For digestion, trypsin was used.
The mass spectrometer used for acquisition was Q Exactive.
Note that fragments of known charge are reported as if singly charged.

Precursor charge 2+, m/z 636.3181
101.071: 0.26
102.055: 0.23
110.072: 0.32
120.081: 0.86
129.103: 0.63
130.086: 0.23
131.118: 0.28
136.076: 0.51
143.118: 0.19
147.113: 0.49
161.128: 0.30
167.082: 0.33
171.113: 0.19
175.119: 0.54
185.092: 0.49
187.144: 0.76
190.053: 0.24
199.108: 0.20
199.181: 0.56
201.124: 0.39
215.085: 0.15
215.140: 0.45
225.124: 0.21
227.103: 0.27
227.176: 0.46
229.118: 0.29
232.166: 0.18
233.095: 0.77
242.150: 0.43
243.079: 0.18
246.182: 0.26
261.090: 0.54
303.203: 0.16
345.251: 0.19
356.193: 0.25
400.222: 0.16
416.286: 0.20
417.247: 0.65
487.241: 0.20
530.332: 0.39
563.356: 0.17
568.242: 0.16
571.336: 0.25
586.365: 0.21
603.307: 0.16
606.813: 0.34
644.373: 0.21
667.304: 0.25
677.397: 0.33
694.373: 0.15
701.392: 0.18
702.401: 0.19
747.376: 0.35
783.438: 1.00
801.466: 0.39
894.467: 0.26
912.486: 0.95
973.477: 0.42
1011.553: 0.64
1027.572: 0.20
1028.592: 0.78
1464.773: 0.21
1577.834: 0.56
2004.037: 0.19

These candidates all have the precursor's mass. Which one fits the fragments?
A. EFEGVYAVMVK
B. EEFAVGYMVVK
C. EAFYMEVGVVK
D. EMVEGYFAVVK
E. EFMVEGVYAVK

(D)

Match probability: 99%
Fragment annotation:
102.055 a1
120.081 imm F
129.103 y1-H2O
130.086 y1-NH3
136.076 imm Y
147.113 y1
233.095 a2
243.079 b2-H2O
246.182 y2
261.090 b2
345.251 y3
416.286 y4
417.247 int(FAVV)
563.356 y5
783.438 y7
894.467 y8-H2O
912.486 y8
1011.553 y9